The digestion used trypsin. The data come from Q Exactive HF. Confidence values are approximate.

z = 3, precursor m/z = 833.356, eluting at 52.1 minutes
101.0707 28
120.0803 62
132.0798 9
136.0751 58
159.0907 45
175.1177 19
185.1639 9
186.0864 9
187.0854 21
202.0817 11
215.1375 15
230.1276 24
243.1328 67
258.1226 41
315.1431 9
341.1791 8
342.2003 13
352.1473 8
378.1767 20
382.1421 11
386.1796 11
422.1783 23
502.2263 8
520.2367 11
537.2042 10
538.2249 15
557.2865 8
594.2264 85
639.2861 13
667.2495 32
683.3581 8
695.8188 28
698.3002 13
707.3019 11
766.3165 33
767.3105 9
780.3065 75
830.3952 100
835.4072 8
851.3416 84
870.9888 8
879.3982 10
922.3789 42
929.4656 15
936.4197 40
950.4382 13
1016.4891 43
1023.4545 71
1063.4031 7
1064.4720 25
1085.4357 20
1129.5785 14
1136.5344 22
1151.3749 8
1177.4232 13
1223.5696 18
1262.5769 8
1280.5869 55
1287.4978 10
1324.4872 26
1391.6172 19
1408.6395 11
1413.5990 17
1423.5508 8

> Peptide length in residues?
Its length is 22 residues.

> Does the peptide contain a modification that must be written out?
Yes, as follows: carbamidomethylation on C5 and carbamidomethylation on C20.

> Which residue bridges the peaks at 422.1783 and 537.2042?
Observed 115.0259, residue mass 115.0269, matched to aspartate (D).

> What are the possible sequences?
VLEHC[+57.0215]PVDGGFSDYAAWGDC[+57.0215]SR (prob. 99%)

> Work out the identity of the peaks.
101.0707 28 ?
120.0803 62 Imm-F
132.0798 9 ?
136.0751 58 Imm-Y
159.0907 45 Imm-W
175.1177 19 y(1)
185.1639 9 a(2)
186.0864 9 ?
187.0854 21 ?
202.0817 11 ?
215.1375 15 int(LE-CO)
230.1276 24 int(AW-CO)
243.1328 67 int(LE)
258.1226 41 int(AW)
315.1431 9 int(AWG)
341.1791 8 ?
342.2003 13 b(3)
352.1473 8 ?
378.1767 20 ?
382.1421 11 y(6)-NH3^2
386.1796 11 int(AAWG)
422.1783 23 y(3)
502.2263 8 ?
520.2367 11 ?
537.2042 10 y(4)
538.2249 15 ?
557.2865 8 ?
594.2264 85 y(5)
639.2861 13 b(5)
667.2495 32 ?
683.3581 8 ?
695.8188 28 ?
698.3002 13 b(13)-H2O^2
707.3019 11 b(13)^2
766.3165 33 ?
767.3105 9 ?
780.3065 75 y(6)
830.3952 100 ?
835.4072 8 b(7)
851.3416 84 y(7)
870.9888 8 ?
879.3982 10 ?
922.3789 42 y(8)
929.4656 15 ?
936.4197 40 ?
950.4382 13 b(8)
1016.4891 43 ?
1023.4545 71 ?
1063.4031 7 ?
1064.4720 25 b(10)
1085.4357 20 y(9)
1129.5785 14 ?
1136.5344 22 ?
1151.3749 8 ?
1177.4232 13 ?
1223.5696 18 ?
1262.5769 8 ?
1280.5869 55 ?
1287.4978 10 y(11)
1324.4872 26 ?
1391.6172 19 ?
1408.6395 11 ?
1413.5990 17 b(13)
1423.5508 8 ?

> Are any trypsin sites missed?
No.